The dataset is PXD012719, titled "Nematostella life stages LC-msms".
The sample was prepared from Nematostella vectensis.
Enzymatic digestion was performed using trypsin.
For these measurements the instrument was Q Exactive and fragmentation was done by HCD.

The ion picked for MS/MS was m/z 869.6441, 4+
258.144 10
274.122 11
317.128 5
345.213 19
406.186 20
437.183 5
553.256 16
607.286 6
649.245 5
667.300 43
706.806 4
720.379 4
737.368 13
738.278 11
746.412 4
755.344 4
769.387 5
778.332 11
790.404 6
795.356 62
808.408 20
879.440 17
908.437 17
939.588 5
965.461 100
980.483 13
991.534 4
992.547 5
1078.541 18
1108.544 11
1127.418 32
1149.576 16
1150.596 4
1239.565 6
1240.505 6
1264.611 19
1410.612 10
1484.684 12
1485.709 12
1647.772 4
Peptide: VSAMC(cam)GMTSSDLLGVM(ox)ANYGYDAIGIQTFC(cam)AR [possible, 60%]
Interpreted peaks:
ion	m/z
b3	258.144
y3	406.186
y4	553.256
b11	1127.418
b12	1240.505
b14	1410.612
Likely also present: LC(cam)YVALDFEQEMETAASSSSLEK [z=3] - b2 274.122, b3 437.183, b6 720.379, y7 737.368, y8 808.408, y9 879.440, b10 1239.565